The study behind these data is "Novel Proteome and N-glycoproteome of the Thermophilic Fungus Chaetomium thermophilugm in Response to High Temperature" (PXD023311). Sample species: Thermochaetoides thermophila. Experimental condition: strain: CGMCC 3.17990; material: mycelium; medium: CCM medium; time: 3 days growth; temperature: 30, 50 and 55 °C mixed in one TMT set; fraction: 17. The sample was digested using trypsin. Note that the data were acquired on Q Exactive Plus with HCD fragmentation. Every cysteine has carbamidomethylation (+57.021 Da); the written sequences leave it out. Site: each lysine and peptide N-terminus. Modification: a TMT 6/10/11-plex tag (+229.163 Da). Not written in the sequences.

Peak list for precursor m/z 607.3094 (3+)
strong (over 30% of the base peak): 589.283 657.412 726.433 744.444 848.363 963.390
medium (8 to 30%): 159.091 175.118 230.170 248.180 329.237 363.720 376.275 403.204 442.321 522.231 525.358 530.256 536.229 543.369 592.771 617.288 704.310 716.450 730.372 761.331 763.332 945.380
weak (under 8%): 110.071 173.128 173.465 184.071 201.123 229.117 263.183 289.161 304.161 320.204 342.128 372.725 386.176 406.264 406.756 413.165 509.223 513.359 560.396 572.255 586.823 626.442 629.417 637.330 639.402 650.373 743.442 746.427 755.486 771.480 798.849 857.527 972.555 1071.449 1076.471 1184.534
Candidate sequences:
1. VITNSIDSGDWNNR 0.99
PTMs: only the fixed ones
Molecular formula: C74[13C]4H123N22[15N]O27
Theoretical neutral mass: 1818.9063 Da
Error: +0.0 ppm
Matched intensity: 71%
Protein's organism: Chaetomium thermophilum
Measured neutral mass: 1818.906 Da
Order not fixed by the main ion series: none
Ions assigned:
963.390 → y8
744.444 → b5
657.412 → b4
848.363 → y7
589.283 → y4
726.433 → b5-18
442.321 → b2
761.331 → y6
543.369 → b3
329.237 → b1
704.310 → y5
716.450 → a5
945.380 → y8-18
175.118 → y1
403.204 → y3
525.358 → b3-18
230.170 → cleaved tag
159.091 → Imm-W
972.555 → b7
173.128 → internal-SI-28
857.527 → b6
1076.471 → y9
639.402 → b4-18
386.176 → y3-17
572.255 → y4-17
629.417 → a4
201.123 → internal-SI
289.161 → y2
229.117 → internal-ID